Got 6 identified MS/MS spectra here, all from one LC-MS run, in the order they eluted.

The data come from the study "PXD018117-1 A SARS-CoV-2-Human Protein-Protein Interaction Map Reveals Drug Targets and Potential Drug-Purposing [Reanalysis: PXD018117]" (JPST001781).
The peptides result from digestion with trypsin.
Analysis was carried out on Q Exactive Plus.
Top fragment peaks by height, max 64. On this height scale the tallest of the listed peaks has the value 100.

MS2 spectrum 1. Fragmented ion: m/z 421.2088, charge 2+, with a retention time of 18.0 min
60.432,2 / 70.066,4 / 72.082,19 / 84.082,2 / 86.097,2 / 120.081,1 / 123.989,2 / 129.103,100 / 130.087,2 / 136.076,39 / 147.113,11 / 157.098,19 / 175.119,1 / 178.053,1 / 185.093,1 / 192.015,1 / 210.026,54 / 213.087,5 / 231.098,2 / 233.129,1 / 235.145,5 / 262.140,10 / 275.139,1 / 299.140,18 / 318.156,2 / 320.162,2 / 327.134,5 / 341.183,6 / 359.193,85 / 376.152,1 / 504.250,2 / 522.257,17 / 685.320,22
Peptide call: GVYYPDK
Probability correct: 99%
PTMs: none; Formula: C40H56N8O12
Matched peaks: 147.113 (y1 +K), 262.140 (y2 +D), 359.193 (y3 +P), 522.257 (y4 +Y), 685.320 (y5 +Y), 157.098 (b2 +GV), 320.162 (b3 +Y), 130.087 (y1-NH3), 341.183 (y3-H2O), 504.250 (y4-H2O), 129.103 (a2), 185.093 (internal PD-CO), 213.087 (internal PD), 299.140 (internal YY-CO), 327.134 (internal YY), 376.152 (internal YPD), 70.066 (immonium P), 72.082 (immonium V), 84.082 (immonium K-NH3), 136.076 (immonium Y)

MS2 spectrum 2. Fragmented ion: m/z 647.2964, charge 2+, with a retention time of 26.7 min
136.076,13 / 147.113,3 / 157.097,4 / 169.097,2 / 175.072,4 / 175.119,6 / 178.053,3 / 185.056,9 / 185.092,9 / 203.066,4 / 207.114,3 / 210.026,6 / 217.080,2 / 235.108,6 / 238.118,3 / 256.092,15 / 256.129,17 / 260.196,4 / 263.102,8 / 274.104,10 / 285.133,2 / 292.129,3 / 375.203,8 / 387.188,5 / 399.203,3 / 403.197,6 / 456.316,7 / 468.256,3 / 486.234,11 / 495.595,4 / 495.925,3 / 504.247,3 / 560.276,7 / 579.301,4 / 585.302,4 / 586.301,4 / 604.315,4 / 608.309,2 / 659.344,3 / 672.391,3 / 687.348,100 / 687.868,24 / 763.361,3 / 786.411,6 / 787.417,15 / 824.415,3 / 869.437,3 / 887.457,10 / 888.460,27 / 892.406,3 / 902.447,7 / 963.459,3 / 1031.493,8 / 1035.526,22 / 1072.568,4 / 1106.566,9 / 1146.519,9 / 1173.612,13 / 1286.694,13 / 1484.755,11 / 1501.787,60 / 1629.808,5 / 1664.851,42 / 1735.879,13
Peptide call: FDEDDSEPVLK
Probability correct: 90%
PTMs: none; Formula: C56H84N12O23
Matched peaks: 147.113 (y1 +K), 260.196 (y2 +L), 456.316 (y4 +PV), 672.391 (y6 +SE), 787.417 (y7 +D), 902.447 (y8 +D), 1031.493 (y9 +E), 1146.519 (y10 +D), 263.102 (b2 +FD), 235.108 (a2)

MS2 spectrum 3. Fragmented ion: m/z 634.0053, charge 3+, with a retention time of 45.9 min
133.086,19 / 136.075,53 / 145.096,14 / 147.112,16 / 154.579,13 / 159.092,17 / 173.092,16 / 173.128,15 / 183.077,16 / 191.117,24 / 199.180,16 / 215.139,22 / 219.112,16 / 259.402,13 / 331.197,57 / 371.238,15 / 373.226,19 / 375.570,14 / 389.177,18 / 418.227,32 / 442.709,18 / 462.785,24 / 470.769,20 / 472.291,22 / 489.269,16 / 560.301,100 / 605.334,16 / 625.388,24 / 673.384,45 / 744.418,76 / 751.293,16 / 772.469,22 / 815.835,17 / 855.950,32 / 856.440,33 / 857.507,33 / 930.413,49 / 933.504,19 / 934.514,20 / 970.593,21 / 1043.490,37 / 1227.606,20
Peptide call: ATQMFDHVILAIAASPSK
Probability correct: 99%
PTMs: none; Formula: C85H138N22O25S
Matched peaks: 147.112 (y1 +K), 331.197 (y3 +PS), 418.227 (y4 +S), 489.269 (y5 +A), 560.301 (y6 +A), 673.384 (y7 +I), 744.418 (y8 +A), 857.507 (y9 +L), 970.593 (y10 +I), 173.092 (b2 +AT), 930.413 (b8), 1043.490 (b9 +I), 1227.606 (b11 +LA), 855.950 (y16-NH3++), 145.096 (a2)

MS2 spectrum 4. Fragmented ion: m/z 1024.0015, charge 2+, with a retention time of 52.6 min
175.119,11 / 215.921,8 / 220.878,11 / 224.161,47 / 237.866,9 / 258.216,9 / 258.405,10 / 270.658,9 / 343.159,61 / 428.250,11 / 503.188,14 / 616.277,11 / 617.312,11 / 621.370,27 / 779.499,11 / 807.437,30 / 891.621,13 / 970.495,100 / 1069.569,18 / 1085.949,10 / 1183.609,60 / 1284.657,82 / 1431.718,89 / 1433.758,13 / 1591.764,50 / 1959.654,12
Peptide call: LNDLC(cam)FTNVYADSFVIR
Probability correct: 99%
PTMs: carbamidomethylation on C5; Formula: C92H139N23O28S
Matched peaks: 175.119 (y1 +R), 621.370 (y5), 807.437 (y7 +AD), 970.495 (y8 +Y), 1069.569 (y9 +V), 1183.609 (y10 +N), 1284.657 (y11 +T), 1431.718 (y12 +F), 1591.764 (y13 +C(cam)), 343.159 (b3 +LND), 616.277 (b5 +LC(cam)), 503.188 (internal NDLC(cam))

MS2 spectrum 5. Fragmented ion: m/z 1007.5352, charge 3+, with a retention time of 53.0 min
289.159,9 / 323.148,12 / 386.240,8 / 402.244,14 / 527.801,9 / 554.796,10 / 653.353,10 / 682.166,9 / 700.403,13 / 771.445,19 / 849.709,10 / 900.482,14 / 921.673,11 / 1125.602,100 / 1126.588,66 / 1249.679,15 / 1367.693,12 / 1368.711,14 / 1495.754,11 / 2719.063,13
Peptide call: TNPVLQLNLANAYLQGGQPQEAANILNR
Probability correct: 90%
PTMs: none; Formula: C131H214N40O42
Matched peaks: 289.159 (y2 +NR), 402.244 (y3 +L), 700.403 (y6 +ANI), 771.445 (y7 +A), 900.482 (y8 +E), 1125.602 (y10 +PQ), 1367.693 (y13 +GGQ), 1495.754 (y14 +Q), 653.353 (b6), 1249.679 (b12)

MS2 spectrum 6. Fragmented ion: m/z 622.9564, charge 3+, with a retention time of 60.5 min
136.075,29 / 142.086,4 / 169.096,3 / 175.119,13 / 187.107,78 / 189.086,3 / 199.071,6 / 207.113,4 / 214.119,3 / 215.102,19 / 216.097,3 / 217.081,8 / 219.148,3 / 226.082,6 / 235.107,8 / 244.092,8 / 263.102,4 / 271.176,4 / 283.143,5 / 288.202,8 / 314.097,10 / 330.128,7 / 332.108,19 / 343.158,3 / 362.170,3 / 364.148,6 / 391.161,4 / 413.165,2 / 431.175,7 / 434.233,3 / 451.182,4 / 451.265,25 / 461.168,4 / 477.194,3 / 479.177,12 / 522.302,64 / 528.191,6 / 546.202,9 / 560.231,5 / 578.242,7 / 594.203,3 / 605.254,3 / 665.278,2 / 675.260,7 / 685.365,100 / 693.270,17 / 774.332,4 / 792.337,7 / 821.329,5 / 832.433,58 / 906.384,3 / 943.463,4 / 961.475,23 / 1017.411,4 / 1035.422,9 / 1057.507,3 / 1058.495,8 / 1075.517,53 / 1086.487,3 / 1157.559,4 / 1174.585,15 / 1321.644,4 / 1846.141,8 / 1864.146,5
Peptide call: DVDTDFVNEFYAYLR
Probability correct: 99%
PTMs: none; Formula: C86H119N19O28
Matched peaks: 175.119 (y1 +R), 288.202 (y2 +L), 451.265 (y3 +Y), 522.302 (y4 +A), 685.365 (y5 +Y), 832.433 (y6 +F), 961.475 (y7 +E), 1075.517 (y8 +N), 1174.585 (y9 +V), 1321.644 (y10 +F), 215.102 (b2 +DV), 330.128 (b3 +D), 431.175 (b4 +T), 546.202 (b5 +D), 693.270 (b6 +F), 792.337 (b7 +V), 906.384 (b8 +N), 1035.422 (b9 +E), 271.176 (y2-NH3), 943.463 (y7-H2O), 1057.507 (y8-H2O), 1058.495 (y8-NH3), 1157.559 (y9-NH3), 413.165 (b4-H2O), 528.191 (b5-H2O), 675.260 (b6-H2O), 774.332 (b7-H2O), 1017.411 (b9-H2O), 187.107 (a2), 665.278 (a6), 189.086 (internal DT-CO), 199.071 (internal DT-H2O), 207.113 (internal YA-CO), 214.119 (internal VN), 216.097 (internal NE-CO), 217.081 (internal DT), 226.082 (internal NE-H2O), 235.107 (internal YA), 244.092 (internal NE), 263.102 (internal DF), 314.097 (internal DTD-H2O), 332.108 (internal DTD), 343.158 (internal VNE), 362.170 (internal DFV), 364.148 (internal TDF), 391.161 (internal NEF), 479.177 (internal DTDF), 136.075 (immonium Y)